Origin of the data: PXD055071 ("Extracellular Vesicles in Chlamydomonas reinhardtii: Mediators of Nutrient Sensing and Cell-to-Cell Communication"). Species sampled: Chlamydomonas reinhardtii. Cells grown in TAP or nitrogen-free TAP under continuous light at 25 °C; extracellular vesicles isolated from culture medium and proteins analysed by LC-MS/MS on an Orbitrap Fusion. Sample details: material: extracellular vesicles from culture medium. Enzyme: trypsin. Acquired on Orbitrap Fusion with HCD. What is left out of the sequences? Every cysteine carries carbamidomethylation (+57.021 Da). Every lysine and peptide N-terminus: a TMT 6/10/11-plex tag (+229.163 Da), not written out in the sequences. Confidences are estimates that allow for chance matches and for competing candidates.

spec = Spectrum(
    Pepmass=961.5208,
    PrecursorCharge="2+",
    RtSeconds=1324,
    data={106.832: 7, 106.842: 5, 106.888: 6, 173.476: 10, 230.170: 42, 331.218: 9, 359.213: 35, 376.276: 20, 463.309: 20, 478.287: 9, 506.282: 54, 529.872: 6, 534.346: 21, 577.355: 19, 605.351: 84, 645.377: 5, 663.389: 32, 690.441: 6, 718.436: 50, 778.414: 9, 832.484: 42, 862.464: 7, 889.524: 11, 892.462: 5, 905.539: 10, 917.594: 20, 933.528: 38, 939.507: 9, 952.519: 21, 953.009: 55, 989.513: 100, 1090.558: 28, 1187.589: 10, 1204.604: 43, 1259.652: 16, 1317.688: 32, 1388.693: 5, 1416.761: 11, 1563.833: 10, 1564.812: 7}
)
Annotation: y1 +K (376.276) | y2 +S (463.309) | y3 +A (534.346) | y4 +E (663.389) | y5 +D (778.414) | y6 +N (892.462) | y7 +P (989.513) | y8 +T (1090.558) | y9 +N (1204.604) | y10 +I (1317.688) | y11 +V (1416.761) | y12 +F (1563.833) | b1 +E (359.213) | b2 +F (506.282) | b3 +V (605.351) | b4 +I (718.436) | b5 +N (832.484) | b6 +T (933.528) | b9 +PND (1259.652) | b10 +E (1388.693) | y4-H2O (645.377) | a1 (331.218) | a2 (478.287) | a3 (577.355) | a4 (690.441) | precursor-H2O++ (952.519) | precursor-NH3++ (953.009) | tag ion (230.170)
Match: EFVINTPNDEASK
Conf.: 99%
Molecular formula: C79[13C]8H138N18[15N]2O28
Monoisotopic mass: 1921.0199 Da
Explained intensity: 88%
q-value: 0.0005
From protein: Acyl-coenzyme A oxidase (CHLRE_16g687350v5, A0A2K3CUM5)
Location: 180-192
Taxon: Chlamydomonas reinhardtii